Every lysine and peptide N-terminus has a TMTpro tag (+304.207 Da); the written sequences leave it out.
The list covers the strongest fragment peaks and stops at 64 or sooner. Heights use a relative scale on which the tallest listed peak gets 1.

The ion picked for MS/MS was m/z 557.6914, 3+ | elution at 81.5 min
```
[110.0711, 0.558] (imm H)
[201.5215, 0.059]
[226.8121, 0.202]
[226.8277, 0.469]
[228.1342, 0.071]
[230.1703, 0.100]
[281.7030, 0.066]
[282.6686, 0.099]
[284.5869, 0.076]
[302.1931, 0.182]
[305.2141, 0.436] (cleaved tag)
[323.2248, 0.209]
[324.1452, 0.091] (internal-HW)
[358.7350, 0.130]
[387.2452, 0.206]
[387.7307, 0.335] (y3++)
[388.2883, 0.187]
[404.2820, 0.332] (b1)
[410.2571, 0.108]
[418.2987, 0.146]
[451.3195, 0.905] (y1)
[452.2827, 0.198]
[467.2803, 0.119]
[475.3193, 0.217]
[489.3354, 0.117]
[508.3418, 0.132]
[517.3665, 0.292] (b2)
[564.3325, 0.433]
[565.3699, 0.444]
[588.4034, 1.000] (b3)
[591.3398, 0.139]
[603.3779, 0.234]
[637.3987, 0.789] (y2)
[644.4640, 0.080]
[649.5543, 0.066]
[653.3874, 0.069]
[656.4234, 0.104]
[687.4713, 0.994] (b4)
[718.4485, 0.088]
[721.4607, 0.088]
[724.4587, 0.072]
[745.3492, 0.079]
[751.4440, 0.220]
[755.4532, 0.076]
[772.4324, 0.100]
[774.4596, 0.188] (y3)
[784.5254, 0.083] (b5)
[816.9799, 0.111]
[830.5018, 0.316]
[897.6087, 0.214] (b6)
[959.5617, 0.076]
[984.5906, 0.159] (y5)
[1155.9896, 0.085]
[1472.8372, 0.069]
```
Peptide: VLAVPLHWK (99%)
Modifications: only the fixed ones
Elemental formula: C69[13C]14H133N15[15N]4O16
Monoisotopic mass: 1670.0529 Da
Error: -0.3 ppm
Intensity explained: 51%
Bond coverage: 8 of 8
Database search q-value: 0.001
Protein: NtrC family transcriptional regulator (Bd1891, Q6MLW2)
Residues: 138-146
Order not fixed by the main ion series: none

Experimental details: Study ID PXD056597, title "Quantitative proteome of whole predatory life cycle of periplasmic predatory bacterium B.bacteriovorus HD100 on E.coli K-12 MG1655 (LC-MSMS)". The sample material stems from Bdellovibrio bacteriovorus HD100. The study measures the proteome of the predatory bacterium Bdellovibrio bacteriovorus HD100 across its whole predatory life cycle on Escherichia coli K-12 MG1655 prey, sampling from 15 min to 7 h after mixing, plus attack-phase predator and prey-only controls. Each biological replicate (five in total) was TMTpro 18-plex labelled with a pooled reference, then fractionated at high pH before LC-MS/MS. Sample conditions: strain: HD100 and K-12 MG1655; material: cell pellet; genotype: wild type; medium: Ca/HEPES buffer. Digestion: trypsin. Data acquired on Orbitrap Fusion Lumos.